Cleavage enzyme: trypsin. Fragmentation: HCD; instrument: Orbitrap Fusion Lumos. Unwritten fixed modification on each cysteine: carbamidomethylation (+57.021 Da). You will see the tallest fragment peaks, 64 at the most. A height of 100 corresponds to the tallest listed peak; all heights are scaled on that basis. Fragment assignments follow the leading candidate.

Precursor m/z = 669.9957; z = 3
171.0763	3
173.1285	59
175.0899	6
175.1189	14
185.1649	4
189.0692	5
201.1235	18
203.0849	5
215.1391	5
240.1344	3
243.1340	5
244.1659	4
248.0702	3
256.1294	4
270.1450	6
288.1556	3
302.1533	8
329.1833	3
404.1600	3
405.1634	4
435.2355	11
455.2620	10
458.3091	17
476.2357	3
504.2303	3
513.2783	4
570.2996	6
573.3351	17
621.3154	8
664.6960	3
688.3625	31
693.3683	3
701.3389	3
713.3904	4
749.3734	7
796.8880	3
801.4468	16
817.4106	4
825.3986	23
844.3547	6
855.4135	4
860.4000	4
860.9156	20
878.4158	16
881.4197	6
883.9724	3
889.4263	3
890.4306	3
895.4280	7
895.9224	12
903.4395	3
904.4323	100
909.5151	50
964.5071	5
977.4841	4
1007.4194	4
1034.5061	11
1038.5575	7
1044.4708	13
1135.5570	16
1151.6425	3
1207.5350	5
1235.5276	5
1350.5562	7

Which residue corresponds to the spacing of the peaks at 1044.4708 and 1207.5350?
Delta = 163.0642; match: tyrosine (Y) (residue mass 163.0633).

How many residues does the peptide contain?
The peptide has 19 residues.

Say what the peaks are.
{"173.1285": "a2", "175.1189": "y1", "201.1235": "b2", "270.1450": "b3-H2O", "288.1556": "b3", "329.1833": "internal-LSAG", "458.3091": "y4", "573.3351": "y5", "688.3625": "y6", "796.8880": "y14++", "801.4468": "y7", "825.3986": "y15++", "860.9156": "y16++", "895.4280": "y17-H2O++", "895.9224": "y17-NH3++", "904.4323": "y17++", "964.5071": "y8", "1044.4708": "b11", "1207.5350": "b12"}

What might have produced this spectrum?
1) SLSAGGRDEGNYLDDALVR - 99%